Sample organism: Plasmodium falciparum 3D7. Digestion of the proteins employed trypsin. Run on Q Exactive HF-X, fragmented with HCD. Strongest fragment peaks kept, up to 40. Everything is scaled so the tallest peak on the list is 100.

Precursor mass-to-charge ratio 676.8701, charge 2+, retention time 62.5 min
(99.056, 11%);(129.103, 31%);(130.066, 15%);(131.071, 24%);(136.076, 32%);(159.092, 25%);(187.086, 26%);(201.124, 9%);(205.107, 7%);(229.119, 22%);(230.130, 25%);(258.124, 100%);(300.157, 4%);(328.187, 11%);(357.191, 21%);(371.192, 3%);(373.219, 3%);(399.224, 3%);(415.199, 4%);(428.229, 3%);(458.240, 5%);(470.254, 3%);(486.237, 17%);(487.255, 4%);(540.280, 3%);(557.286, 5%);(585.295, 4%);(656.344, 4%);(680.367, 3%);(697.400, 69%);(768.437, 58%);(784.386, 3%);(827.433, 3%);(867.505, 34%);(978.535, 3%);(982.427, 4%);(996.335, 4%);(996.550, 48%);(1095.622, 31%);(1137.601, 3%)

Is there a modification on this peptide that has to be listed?
The answer is no.

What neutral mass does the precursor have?
It comes to 1351.726 Da, via (m/z − 1.00728) × 2.

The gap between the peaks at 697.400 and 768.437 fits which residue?
The interval measures 71.037 and matches alanine (A), residue mass 71.037.

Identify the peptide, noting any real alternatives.
1. AWVEVAPLNTPR (confidence 0.99)

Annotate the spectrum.
373.22 = y3, 487.26 = y4, 697.40 = y6, 768.44 = y7, 867.51 = y8, 996.55 = y9, 1095.62 = y10, 258.12 = b2, 357.19 = b3, 486.24 = b4, 585.30 = b5, 656.34 = b6, 680.37 = y6-17, 978.54 = y9-18, 230.13 = a2, 458.24 = a4, 201.12 = internal VE-28, 229.12 = internal VE, 300.16 = internal EVA, 328.19 = internal VEV, 399.22 = internal VEVA, 415.20 = internal WVE, 159.09 = Imm-W

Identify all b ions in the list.
b2, b3, b4, b5 and b6.

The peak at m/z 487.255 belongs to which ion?
The ion observed at m/z 487.255 is y4. It represents the last 4 residues (NTPR), charge 1+.